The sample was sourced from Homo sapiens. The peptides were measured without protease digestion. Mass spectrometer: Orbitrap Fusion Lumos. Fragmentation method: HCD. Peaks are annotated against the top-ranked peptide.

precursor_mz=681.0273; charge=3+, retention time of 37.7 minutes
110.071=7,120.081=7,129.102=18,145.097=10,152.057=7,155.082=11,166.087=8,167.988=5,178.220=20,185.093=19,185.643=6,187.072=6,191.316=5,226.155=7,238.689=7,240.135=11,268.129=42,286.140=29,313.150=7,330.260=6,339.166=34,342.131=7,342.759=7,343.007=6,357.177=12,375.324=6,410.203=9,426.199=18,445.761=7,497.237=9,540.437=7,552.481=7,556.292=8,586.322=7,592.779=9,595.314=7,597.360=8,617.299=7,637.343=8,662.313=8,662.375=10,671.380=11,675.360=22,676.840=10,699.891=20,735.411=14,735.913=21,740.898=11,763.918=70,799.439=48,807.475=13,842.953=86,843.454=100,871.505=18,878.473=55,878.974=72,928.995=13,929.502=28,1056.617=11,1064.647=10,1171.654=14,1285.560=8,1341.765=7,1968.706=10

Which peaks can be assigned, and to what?
871.505 = y8; 1056.617 = y10 +GK; 1171.654 = y11 +D; 586.322 = y11++; 1341.765 = y13 +GI; 671.380 = y13++; 699.891 = y14++ +G; 735.411 = y15++ +A; 763.918 = y16++ +G; 799.439 = y17++ +A; 842.953 = y18++ +S; 878.473 = y19++ +A; 928.995 = y20++ +T; 185.093 = b2 +(ac)-AA; 286.140 = b3 +T; 357.177 = b4 +A; 662.375 = y13-H2O++; 268.129 = b3-H2O; 339.166 = b4-H2O; 426.199 = b5-H2O; 497.237 = b6-H2O; 675.360 = p-NH3+++; 226.155 = internal KP; 735.913 = y15++ M+1; 843.454 = y18++ M+1; 878.974 = y19++ M+1

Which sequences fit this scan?
(ac)-AATASAGAGGIDGKPRTSPKSV
How sure: 0.99
Other possibilities: -

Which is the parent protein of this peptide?
Mitochondrial 2-oxoglutarate/malate carrier protein (SLC25A11, Q02978), residues 2 to 23.